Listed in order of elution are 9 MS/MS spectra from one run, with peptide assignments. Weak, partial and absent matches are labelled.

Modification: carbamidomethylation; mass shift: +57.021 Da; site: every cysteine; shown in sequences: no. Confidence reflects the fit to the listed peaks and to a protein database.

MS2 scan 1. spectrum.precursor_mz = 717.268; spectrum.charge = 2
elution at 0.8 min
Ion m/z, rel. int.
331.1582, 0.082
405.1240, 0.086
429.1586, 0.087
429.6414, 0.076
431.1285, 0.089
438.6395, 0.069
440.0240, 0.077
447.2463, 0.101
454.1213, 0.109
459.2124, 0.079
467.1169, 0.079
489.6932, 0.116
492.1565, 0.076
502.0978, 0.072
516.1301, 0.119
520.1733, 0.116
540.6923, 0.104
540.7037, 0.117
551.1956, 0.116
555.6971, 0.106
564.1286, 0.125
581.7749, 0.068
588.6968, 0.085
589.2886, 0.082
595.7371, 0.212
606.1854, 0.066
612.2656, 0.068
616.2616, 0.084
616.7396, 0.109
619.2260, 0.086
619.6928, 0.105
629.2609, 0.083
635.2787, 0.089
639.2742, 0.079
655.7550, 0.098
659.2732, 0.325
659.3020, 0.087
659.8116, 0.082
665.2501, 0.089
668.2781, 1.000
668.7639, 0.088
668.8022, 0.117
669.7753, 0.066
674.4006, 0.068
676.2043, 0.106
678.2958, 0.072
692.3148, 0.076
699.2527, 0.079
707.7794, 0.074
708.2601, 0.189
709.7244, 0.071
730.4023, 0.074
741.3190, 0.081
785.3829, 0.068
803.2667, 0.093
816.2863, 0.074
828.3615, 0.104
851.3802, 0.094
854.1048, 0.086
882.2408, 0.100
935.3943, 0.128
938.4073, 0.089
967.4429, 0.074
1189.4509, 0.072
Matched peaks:
* 331.1582 = b3
* 459.2124 = b5
* 1189.4509 = b12-H3PO4
* 668.2781 = precursor-H3PO4²⁺
* 708.2601 = precursor-H2O²⁺
* 467.1169 = DS[Phospho]PS internal
Rank 1: KSDGACDS[Phospho]PSSDK
P(correct): 50%
Close rivals: KSDGACDSPS[Phospho]SDK, 15%; KSDGACDSPSS[Phospho]DK, 15%; KS[Phospho]DGACDSPSSDK, 5%
The fragments leave the site open.
Protein's organism: Homo sapiens
Measured neutral mass: 1432.521 Da

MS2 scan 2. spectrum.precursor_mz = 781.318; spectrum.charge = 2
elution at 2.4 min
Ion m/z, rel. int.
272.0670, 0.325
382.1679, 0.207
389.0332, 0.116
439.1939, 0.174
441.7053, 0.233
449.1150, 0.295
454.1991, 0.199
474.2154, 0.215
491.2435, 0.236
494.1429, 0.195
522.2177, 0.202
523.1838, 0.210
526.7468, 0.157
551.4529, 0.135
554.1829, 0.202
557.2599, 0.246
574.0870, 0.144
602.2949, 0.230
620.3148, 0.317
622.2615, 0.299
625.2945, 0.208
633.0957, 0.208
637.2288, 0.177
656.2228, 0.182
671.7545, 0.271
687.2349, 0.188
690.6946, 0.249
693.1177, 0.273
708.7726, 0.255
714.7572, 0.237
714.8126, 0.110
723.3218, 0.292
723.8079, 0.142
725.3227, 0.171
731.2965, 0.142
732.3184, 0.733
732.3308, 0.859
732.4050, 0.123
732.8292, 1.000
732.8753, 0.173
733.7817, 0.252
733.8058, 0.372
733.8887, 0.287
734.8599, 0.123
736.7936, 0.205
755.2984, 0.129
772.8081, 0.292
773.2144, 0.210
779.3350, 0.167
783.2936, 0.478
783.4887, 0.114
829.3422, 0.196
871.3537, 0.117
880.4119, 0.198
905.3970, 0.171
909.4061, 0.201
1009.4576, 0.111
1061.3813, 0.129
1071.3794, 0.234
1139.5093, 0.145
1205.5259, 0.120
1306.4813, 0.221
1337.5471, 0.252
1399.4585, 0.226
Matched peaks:
* 491.2435 = y4
* 779.3350 = y6
* 454.1991 = y7²⁺
* 474.2154 = b4
* 783.2936 = b6
* 1071.3794 = b8
* 557.2599 = b5-H3PO4
* 637.2288 = b5-H2O
* 755.2984 = a6
* 732.3308 = precursor-H3PO4²⁺
* 772.8081 = precursor-NH3²⁺
* 732.8292 = precursor-H3PO4²⁺+i
Rank 1: KESET[Phospho]QCQTENK
P(correct): 55%
Close rivals: KES[Phospho]ETQCQTENK, 35%
The fragments leave the site open.
Protein's organism: Homo sapiens
Measured neutral mass: 1560.621 Da

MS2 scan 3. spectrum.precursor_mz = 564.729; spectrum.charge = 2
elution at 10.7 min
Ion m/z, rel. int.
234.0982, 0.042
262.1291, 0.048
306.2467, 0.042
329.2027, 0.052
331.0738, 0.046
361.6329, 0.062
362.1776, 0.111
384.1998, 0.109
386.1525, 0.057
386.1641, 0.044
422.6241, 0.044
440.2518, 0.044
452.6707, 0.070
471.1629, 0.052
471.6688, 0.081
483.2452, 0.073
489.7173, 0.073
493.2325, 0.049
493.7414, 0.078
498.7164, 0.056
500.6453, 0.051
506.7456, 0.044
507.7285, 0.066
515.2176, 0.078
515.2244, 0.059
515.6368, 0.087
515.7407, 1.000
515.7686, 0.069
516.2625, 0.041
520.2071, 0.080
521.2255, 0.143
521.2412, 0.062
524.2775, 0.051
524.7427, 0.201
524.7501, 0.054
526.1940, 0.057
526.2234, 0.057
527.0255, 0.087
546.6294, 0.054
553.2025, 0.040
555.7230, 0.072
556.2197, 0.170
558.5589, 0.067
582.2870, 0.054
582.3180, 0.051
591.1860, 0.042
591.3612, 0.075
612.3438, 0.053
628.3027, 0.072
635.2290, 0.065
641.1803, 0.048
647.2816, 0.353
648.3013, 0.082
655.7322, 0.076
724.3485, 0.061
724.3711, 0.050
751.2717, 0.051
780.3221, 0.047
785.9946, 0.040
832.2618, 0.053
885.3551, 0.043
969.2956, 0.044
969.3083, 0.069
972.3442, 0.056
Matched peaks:
* 647.2816 = y5
* 972.3442 = y8
* 384.1998 = b4-H3PO4
* 515.7407 = precursor-H3PO4²⁺
* 555.7230 = precursor-H2O²⁺
* 556.2197 = precursor-NH3²⁺
Rank 1: RSAS[Phospho]PERMD
P(correct): 80%
Close rivals: RS[Phospho]ASPERMD, 5%
The fragments leave the site open.
Protein's organism: Homo sapiens
Measured neutral mass: 1127.443 Da

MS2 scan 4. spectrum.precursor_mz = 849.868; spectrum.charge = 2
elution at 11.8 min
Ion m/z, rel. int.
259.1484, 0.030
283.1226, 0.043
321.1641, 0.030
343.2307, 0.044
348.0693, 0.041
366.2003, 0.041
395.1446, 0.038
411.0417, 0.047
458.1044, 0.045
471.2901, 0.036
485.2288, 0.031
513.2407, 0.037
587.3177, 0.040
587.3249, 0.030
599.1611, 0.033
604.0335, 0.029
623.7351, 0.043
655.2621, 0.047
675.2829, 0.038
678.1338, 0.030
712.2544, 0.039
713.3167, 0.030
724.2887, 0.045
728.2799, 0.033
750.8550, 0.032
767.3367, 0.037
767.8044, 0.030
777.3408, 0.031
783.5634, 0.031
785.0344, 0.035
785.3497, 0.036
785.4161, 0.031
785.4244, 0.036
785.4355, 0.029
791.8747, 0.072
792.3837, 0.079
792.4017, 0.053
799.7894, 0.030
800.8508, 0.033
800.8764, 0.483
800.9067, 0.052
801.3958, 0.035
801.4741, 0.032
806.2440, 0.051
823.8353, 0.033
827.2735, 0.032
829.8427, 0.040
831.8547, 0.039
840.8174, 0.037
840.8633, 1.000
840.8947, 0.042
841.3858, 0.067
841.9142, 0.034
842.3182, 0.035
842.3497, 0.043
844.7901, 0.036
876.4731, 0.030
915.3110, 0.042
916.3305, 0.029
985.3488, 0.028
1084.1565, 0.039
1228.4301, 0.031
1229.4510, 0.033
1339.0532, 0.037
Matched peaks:
* 343.2307 = y3
* 471.2901 = y4
* 785.4161 = y7
* 785.3497 = y14²⁺
* 712.2544 = b6
* 827.2735 = b7
* 985.3488 = b9
* 1228.4301 = b11
* 485.2288 = y9-H2O²⁺
* 767.8044 = b14-H2O²⁺
* 800.8764 = precursor-H3PO4²⁺
* 840.8633 = precursor-H2O²⁺
Rank 1: EKGS[Phospho]ETDSAQDQPVK
P(correct): 60%
Close rivals: EKGSET[Phospho]DSAQDQPVK, 35%
The fragments leave the site open.
Protein's organism: Homo sapiens
Measured neutral mass: 1697.721 Da

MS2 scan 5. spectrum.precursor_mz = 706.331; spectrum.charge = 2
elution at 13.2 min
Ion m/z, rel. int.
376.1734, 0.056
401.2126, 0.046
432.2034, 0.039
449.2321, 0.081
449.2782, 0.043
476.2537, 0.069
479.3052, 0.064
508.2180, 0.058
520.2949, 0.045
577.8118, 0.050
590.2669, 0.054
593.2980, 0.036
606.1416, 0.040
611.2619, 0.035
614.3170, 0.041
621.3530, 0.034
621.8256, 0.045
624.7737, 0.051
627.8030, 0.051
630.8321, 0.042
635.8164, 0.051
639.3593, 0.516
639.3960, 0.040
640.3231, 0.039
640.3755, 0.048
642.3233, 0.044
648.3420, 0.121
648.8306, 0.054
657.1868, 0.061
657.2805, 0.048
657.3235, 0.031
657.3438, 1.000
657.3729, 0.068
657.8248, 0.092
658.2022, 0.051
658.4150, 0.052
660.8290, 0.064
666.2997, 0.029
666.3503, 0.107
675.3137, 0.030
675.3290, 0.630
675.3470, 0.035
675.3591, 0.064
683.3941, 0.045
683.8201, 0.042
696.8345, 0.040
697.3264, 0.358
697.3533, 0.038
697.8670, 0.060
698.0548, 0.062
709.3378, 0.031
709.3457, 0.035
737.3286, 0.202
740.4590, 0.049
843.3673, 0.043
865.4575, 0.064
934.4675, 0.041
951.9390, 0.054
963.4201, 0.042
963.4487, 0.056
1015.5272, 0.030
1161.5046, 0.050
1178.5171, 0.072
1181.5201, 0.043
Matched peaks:
* 449.2321 = y4
* 675.3290 = y6
* 737.3286 = b7
* 963.4201 = b9
* 1178.5171 = b11
* 432.2034 = y4-NH3
* 657.3235 = y6-H2O
* 621.8256 = y12-H3PO4²⁺
* 639.3593 = b7-H3PO4
* 865.4575 = b9-H3PO4
* 709.3378 = a7
* 657.3438 = precursor-H3PO4²⁺
* 697.3264 = precursor-H2O²⁺
Rank 1: ASAGRLT[Phospho]PESQSK
P(correct): 65%
Close rivals: AS[Phospho]AGRLTPESQSK, 25%
The fragments leave the site open.
Protein's organism: Homo sapiens
Measured neutral mass: 1410.647 Da

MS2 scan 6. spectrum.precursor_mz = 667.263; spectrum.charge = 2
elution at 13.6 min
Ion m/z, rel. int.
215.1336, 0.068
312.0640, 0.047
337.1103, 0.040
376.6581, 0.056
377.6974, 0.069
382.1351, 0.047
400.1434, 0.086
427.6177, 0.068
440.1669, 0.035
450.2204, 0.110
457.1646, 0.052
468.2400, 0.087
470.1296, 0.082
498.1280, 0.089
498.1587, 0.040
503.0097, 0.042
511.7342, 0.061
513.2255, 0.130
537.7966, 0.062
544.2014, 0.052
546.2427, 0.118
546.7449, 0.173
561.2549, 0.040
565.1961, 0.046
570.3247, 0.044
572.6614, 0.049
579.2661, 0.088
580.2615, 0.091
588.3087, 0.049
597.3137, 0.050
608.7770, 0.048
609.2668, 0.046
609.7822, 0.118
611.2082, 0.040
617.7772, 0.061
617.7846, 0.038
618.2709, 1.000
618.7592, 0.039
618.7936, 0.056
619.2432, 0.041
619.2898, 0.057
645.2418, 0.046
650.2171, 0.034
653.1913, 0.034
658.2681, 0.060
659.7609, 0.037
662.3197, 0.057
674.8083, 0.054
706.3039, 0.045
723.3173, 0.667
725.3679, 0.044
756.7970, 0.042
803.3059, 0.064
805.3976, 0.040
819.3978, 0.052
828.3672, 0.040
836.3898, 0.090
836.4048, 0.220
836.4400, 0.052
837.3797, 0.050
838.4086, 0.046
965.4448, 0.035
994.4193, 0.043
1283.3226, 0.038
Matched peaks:
* 450.2204 = y4
* 579.2661 = y5
* 723.3173 = y7
* 836.4048 = y8
* 965.4448 = y9
* 511.7342 = y10²⁺
* 312.0640 = b3
* 498.1280 = b5
* 611.2082 = b6
* 561.2549 = y5-H2O
* 546.2427 = y11-H3PO4²⁺
* 400.1434 = b5-H3PO4
* 513.2255 = b6-H3PO4
* 650.2171 = b7-H2O
* 470.1296 = a5
* 618.2709 = precursor-H3PO4²⁺
* 658.2681 = precursor-H2O²⁺
Rank 1: SGS[Phospho]GEIGSETSDK
P(correct): 80%
Close rivals: S[Phospho]GSGEIGSETSDK, 20%
The fragments leave the site open.
Protein's organism: Homo sapiens
Measured neutral mass: 1332.511 Da

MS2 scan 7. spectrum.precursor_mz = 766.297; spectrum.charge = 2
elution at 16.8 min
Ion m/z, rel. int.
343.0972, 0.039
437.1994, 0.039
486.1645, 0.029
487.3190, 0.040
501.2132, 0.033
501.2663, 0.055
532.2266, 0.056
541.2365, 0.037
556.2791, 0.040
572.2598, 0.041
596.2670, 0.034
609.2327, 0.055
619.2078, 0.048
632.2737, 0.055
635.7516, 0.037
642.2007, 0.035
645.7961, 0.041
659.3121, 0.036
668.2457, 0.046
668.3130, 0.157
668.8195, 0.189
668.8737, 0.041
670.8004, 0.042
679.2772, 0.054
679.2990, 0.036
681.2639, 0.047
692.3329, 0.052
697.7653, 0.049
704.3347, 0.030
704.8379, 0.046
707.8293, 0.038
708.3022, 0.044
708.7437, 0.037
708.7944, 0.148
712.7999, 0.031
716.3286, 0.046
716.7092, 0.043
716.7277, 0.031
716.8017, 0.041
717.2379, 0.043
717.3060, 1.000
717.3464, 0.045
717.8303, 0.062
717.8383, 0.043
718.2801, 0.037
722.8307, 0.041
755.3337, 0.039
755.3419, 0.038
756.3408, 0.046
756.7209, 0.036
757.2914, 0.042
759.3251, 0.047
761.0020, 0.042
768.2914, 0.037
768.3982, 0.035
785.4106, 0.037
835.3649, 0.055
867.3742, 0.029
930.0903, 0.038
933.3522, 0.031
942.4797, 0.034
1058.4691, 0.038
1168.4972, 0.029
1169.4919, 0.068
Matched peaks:
* 755.3337 = y7
* 697.7653 = y12²⁺
* 933.3522 = b8
* 501.2663 = y5-H3PO4
* 785.4106 = y8-H3PO4
* 541.2365 = y10-H2O²⁺
* 1168.4972 = y11-H3PO4
* 679.2772 = b6-H3PO4
* 835.3649 = b8-H3PO4
* 717.3060 = precursor-H3PO4²⁺
* 757.2914 = precursor-H2O²⁺
Rank 1: HQS[Phospho]ESQGVGLS[Phospho]DK
P(correct): 60%
Close rivals: HQSES[Phospho]QGVGLS[Phospho]DK, 30%
The fragments leave the site open.
Protein's organism: Homo sapiens
Measured neutral mass: 1530.579 Da

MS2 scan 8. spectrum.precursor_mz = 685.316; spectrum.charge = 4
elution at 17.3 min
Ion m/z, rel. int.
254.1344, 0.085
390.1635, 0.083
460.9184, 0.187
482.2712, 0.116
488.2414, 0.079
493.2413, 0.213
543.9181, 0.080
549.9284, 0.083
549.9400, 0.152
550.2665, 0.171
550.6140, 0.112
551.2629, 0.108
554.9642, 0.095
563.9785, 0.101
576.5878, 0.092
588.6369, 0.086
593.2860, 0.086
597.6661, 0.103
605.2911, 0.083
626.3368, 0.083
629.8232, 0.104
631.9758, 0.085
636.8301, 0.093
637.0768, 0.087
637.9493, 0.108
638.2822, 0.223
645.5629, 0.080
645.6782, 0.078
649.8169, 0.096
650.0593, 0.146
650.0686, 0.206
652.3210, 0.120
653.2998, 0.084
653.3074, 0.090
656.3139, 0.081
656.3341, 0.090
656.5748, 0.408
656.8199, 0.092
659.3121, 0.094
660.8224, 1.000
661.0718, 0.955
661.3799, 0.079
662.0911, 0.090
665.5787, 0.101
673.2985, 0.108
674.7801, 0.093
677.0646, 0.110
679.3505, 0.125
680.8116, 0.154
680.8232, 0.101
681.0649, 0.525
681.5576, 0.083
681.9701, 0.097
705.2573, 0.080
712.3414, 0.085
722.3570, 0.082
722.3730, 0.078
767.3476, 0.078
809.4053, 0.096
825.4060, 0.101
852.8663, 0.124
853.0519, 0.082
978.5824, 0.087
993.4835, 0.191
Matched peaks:
* 722.3730 = y8
* 809.4053 = y9
* 993.4835 = y11
* 482.2712 = b4
* 493.2413 = b12³⁺
* 488.2414 = y11-H2O²⁺
* 679.3505 = b6-H3PO4
* 660.8224 = precursor-H3PO4⁴⁺
* 680.8116 = precursor-H2O⁴⁺
* 681.0649 = precursor-NH3⁴⁺
* 661.0718 = precursor-H3PO4⁴⁺+i
Rank 1: ERPVQS[Phospho]LKTSRDTS[Phospho]PSSGSAVSSSK
P(correct): 25%
Close rivals: ERPVQSLKTS[Phospho]RDTS[Phospho]PSSGSAVSSSK, 15%; ERPVQS[Phospho]LKTS[Phospho]RDTSPSSGSAVSSSK, 10%; ERPVQSLKT[Phospho]SRDTS[Phospho]PSSGSAVSSSK, 5%
The fragments leave the site open.
Measured neutral mass: 2737.235 Da

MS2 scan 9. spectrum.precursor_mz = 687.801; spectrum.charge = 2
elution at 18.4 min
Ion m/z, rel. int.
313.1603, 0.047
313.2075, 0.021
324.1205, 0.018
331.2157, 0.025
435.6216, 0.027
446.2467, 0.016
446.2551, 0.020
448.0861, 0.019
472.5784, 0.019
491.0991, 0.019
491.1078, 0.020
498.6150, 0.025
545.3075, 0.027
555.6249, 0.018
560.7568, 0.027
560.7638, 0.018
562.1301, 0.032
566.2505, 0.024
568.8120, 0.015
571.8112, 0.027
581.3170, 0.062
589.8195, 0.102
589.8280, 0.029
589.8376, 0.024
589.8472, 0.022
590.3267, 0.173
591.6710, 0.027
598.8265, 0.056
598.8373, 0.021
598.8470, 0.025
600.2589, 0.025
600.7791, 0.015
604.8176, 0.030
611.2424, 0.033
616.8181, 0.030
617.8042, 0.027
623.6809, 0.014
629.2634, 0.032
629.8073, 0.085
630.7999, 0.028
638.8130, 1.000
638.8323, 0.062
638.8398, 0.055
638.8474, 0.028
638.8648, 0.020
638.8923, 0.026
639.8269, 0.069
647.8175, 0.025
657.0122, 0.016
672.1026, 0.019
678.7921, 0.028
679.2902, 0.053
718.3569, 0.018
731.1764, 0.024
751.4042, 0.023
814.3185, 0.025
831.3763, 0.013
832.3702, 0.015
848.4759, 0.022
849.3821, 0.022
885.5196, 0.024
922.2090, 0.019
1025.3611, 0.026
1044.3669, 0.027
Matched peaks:
* 331.2157 = y2
* 446.2467 = y3
* 814.3185 = b6
* 1044.3669 = b8
* 313.2075 = y2-H2O
* 831.3763 = b7-H3PO4
* 638.8130 = precursor-H3PO4²⁺
* 678.7921 = precursor-H2O²⁺
* 679.2902 = precursor-NH3²⁺
Rank 1: [Acetyl]-FSWLGT[Phospho]DDRR
P(correct): 75%
Close rivals: [Acetyl]-FS[Phospho]WLGTDDRR, 5%
The fragments leave the site open.
Protein's organism: Homo sapiens
Measured neutral mass: 1373.587 Da

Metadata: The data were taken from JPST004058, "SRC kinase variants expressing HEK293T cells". The sample comes from Homo sapiens. Conditions of this sample: strain: HEK293T; material: cell lysate; extract: TiO2 phosphopeptide enrichment; genotype: GFP only (control). Protease used: trypsin.